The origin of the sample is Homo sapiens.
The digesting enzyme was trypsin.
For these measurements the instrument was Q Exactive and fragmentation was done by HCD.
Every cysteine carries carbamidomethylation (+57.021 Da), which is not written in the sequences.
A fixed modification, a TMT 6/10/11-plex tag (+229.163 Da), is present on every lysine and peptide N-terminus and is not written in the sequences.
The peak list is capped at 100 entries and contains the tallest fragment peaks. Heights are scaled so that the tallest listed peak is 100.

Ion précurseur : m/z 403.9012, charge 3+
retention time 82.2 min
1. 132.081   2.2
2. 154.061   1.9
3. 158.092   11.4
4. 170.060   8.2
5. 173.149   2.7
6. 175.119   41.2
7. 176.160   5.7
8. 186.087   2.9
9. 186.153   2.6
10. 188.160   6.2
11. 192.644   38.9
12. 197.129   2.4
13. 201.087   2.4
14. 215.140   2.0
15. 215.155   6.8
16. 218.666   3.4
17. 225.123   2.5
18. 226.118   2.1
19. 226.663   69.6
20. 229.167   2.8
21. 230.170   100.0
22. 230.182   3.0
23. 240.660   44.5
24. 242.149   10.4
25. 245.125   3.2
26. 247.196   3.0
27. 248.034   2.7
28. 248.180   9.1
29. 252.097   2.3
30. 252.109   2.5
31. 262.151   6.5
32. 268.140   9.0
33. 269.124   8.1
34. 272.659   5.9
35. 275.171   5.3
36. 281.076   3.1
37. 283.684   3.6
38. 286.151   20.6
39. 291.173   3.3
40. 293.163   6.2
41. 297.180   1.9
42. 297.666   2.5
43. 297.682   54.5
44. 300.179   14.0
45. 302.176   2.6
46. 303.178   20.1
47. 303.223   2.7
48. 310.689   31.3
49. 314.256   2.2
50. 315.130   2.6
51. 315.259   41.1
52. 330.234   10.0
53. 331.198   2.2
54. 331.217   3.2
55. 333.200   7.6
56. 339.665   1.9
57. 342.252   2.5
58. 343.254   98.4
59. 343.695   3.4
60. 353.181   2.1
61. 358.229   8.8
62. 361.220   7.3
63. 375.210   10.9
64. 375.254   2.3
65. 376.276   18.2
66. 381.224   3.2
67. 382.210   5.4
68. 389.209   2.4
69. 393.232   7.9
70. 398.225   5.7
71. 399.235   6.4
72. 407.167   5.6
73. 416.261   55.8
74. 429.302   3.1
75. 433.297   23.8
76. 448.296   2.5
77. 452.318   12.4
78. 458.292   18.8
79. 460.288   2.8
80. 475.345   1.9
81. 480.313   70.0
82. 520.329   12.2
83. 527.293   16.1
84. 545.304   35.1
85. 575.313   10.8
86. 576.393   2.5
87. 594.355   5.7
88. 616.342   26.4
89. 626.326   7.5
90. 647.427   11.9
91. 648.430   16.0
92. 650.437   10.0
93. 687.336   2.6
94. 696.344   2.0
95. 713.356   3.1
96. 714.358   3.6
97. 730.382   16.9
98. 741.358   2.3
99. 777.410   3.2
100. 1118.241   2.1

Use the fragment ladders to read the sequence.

With m/z 403.9012 and charge 3+, the precursor has a neutral mass of 1208.682 Da.

y ions: C-terminus first, starting mass water plus a proton (19.018):
y1 175.119: +156.101 = R
y2 303.178: +128.059 = Q
y3 416.261: +113.083 = L/I
y4 545.304: +129.043 = E
y5 616.342: +71.038 = A
y6 730.382: +114.040 = N
Gap between the last y ion and the whole peptide (MH+): 479.31 = tentatively H + L/I, after taking off the terminal +229.16, order unknown

Reading from the N-terminal end, the b series starts at a proton (1.007):
b1 343.254: +342.247 = L/I with the terminal +229.16
b2 480.313: +137.059 = H
b3 594.355: +114.042 = N

The peptide IHNAELQR is the match, with a theoretical mass of 1208.683 Da. The masses do not tell L from I, so that choice is not read from the ladders.

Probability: 0.99
Fragment assignments: y1-NH3 158.092, y1 175.119, NA internal 186.087, AE internal 201.087, cleaved tag 230.170, b2++ 240.660, LQ internal 242.149, HN internal 252.109, y2-NH3 286.151, b3++ 297.682, y2 303.178, NAE internal 315.130, a1 315.259, b4++ 333.200, b1 343.254, b5-NH3++ 389.209, parent-NH3+++ 398.225, y3-NH3 399.235, y3 416.261, a2 452.318, b2 480.313, y4-H2O 527.293, y4 545.304, b3 594.355, y5 616.342, y6-NH3 713.356, y6 730.382, b5-NH3 777.410